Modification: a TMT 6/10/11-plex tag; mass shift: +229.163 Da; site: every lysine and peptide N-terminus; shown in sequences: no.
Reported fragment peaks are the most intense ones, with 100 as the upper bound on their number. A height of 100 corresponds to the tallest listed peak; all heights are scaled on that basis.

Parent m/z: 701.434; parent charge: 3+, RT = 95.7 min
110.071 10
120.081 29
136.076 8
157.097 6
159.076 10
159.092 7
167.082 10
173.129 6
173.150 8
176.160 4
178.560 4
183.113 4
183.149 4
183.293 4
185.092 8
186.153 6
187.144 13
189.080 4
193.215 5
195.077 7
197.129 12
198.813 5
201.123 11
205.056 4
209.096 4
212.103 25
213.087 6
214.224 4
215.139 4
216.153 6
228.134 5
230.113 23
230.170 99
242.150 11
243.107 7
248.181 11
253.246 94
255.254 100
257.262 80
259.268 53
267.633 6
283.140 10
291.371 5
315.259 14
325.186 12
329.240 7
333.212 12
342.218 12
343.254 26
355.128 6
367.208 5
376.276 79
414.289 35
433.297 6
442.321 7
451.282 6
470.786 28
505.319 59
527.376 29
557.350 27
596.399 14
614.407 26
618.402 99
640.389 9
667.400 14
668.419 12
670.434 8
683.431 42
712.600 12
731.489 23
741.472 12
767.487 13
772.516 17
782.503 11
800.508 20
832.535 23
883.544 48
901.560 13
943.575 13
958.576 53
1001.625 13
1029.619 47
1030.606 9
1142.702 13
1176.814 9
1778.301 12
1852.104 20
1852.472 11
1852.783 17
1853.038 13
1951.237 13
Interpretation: LAISSVTGALQTLLEK
Probability correct: 99%
Competing matches: nothing close
Molecular formula: C89[13C]8H170N20[15N]2O28
Theoretical neutral mass: 2101.2764 Da
Share of listed intensity explained: 49%
Backbone bonds with an ion: 14 of 15
From protein: GDSL esterase/lipase (KIW84_041990, A0A9D4XEG2)
Observed mass: 2101.280 Da
Order not shown by the fragments: S5-V6
Labelled peaks:
internal-TGA-H2O 212.103
internal-TGA 230.113
whole tag 230.170
internal-GAL 242.150
a1+ 315.259
b1+ 343.254
y1+ 376.276
b2+ 414.289
y2+ 505.319
b3+ 527.376
b4-H2O+ 596.399
b4+ 614.407
y3+ 618.402
b5-H2O+ 683.431
y4+ 731.489
a6+ 772.516
b6-H2O+ 782.503
b6+ 800.508
y5+ 832.535
b7-H2O+ 883.544
b7+ 901.560
y6-NH3+ 943.575
b8+ 958.576
a9+ 1001.625
b9+ 1029.619
b10+ 1142.702

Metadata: Sampled organism(s): Lathyrus oleraceus subsp. oleraceus. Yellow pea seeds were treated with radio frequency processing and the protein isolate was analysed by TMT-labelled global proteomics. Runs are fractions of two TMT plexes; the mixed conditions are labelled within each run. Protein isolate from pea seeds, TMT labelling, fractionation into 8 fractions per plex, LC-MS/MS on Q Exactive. Sample details: material: seed protein isolate. Digest: trypsin. What were the spectra measured on? Q Exactive.